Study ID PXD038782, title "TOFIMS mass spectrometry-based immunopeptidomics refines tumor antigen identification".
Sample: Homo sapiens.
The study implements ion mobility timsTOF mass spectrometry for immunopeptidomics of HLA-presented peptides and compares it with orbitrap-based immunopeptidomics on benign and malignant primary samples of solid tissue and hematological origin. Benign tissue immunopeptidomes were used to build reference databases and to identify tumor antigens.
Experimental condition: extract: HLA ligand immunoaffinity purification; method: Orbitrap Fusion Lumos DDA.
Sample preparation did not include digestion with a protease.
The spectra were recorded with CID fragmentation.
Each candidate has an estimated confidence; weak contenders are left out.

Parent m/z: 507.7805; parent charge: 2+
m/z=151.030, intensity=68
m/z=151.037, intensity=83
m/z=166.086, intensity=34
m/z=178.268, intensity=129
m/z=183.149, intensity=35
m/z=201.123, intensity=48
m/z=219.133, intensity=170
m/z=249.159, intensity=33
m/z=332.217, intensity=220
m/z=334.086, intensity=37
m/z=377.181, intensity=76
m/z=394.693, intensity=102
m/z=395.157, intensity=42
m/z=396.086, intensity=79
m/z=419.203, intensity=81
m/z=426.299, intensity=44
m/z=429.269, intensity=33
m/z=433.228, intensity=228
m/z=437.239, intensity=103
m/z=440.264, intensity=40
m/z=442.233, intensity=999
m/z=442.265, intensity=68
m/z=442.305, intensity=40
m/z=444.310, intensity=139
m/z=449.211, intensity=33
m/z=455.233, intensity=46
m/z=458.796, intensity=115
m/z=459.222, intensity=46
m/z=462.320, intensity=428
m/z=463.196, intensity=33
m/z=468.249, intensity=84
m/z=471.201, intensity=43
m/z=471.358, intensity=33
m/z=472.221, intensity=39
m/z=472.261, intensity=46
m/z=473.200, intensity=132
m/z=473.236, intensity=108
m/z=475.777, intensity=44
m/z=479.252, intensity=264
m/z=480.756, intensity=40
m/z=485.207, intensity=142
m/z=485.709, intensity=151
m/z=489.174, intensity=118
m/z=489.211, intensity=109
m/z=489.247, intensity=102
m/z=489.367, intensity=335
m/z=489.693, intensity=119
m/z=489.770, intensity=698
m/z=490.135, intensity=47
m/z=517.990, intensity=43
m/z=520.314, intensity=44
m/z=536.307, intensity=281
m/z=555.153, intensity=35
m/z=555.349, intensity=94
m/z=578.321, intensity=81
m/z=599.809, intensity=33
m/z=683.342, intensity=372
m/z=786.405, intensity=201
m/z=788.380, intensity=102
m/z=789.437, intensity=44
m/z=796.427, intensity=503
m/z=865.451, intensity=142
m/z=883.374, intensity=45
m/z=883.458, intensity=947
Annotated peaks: 219.133 [y2 +SI] | 332.217 [y3 +L] | 479.252 [y4 +M(+15.99)] | 578.321 [y5 +V] | 437.239 [b4] | 536.307 [b5 +V] | 683.342 [b6 +M(+15.99)] | 796.427 [b7 +L] | 883.458 [b8 +S] | 201.123 [y2-H2O] | 786.405 [y7-H2O] | 865.451 [b8-H2O] | 183.149 [a2] | 475.777 [parent-CH4SO++]
Candidates:
* LPPEVM(+15.99)LSI	0.99
Mods: oxidation on M6
Molecular formula: C46H79N9O14S
Calculated mass: 1013.5467 Da
Bond coverage: 5 of 8
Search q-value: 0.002
Protein: F-box/LRR-repeat protein 5 (FBXL5, Q9UKA1)
Position in protein: 208-216
Taxon: Homo sapiens
Measured neutral mass: 1013.546 Da
Order not shown by the fragments: L1-E4